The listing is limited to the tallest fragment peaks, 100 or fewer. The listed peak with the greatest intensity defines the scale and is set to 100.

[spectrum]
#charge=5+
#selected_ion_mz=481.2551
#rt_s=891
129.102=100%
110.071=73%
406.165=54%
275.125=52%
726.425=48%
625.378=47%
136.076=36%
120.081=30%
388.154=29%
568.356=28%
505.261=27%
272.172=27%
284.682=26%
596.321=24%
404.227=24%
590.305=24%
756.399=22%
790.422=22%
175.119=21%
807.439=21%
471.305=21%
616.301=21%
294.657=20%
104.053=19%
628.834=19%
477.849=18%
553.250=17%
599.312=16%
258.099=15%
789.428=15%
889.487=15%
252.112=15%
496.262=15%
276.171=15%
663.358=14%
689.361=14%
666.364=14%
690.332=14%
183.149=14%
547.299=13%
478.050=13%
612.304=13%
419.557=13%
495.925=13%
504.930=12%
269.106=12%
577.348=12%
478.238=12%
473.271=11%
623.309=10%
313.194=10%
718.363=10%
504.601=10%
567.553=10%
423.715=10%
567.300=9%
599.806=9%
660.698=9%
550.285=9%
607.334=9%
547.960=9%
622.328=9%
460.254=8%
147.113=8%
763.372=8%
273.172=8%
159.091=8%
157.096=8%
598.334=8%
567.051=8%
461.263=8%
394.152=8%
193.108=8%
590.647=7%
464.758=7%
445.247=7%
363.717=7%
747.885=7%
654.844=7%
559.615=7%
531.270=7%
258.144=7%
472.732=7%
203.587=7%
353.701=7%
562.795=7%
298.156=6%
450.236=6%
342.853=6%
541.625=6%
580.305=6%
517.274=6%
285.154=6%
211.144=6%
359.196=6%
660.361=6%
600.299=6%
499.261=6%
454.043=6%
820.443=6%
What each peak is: 147.113 y1, 471.305 y4, 568.356 y5, 284.682 y5^2, 625.378 y6, 313.194 y6^2, 726.425 y7, 363.717 y7^2, 889.487 y8, 445.247 y8^2, 342.853 y9^3, 599.312 y11^2, 663.358 y12^2, 756.399 y13^2, 504.601 y13^3, 820.443 y14^2, 547.299 y14^3, 596.321 y15^3, 666.364 y17^3, 275.125 b2, 406.165 b3, 203.587 b3^2, 252.112 b4^2, 616.301 b5, 763.372 b6, 505.261 b12^3, 559.615 b13^3, 612.304 b15^3, 129.102 y1-18, 276.171 y5-17^2, 590.305 y11-18^2, 654.844 y12-17^2, 747.885 y13-17^2, 388.154 b3-18, 477.849 prec-17^5, 183.149 int(PI-28), 211.144 int(PI), 269.106 int(HM), 104.053 imm(M), 110.071 imm(H), 120.081 imm(F), 136.076 imm(Y), 159.091 imm(W), 478.050 prec-17^5 iso1, 504.930 y13^3 iso1
Assignment: HHMPIFKWKGNHYTGPARPK
Reliability: 99%
PTMs: none
Formula: C112H164N34O24S
Monoisotopic mass: 2401.2378 Da
Precursor mass error: +0.5 ppm
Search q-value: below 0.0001
Species: Akkermansia muciniphila
Observed mass: 2401.239 Da
Order not fixed by the main ion series: G10-N11, A17-P19

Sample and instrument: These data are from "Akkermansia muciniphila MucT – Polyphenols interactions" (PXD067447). The sample was sourced from Akkermansia muciniphila ATCC BAA-835. Recorded for this sample: strain: MucT (ATCC BAA-835); material: cells; medium: basal medium; treatment: vehicle control; time: 21 h. Cleaved with trypsin. Fragmentation was carried out by HCD, with Orbitrap Exploris 480 as the instrument.